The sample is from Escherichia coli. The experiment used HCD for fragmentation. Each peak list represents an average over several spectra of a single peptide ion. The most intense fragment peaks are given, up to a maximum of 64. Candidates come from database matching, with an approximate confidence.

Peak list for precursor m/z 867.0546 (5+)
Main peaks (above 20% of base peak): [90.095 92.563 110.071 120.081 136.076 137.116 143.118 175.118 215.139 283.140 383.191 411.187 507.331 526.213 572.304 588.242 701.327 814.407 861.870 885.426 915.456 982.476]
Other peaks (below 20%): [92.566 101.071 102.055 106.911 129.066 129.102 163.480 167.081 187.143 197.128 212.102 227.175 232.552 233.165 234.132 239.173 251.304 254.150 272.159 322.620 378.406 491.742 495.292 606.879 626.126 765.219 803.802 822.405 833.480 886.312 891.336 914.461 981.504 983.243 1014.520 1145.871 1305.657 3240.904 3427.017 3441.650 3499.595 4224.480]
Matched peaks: 175.118 is y1; 885.426 is y8; 982.476 is y9; 491.742 is y9 2+; 215.139 is b2; 272.159 is b3; 197.128 is b2-H2O; 254.150 is b3-H2O; 187.143 is a2; 101.071 is Imm-Q; 102.055 is Imm-E
Top candidate: LTGLEGEQLGIVSLREALEKAEEAGVDLVEISPNAEPPVCR 0.60; or something else 0.40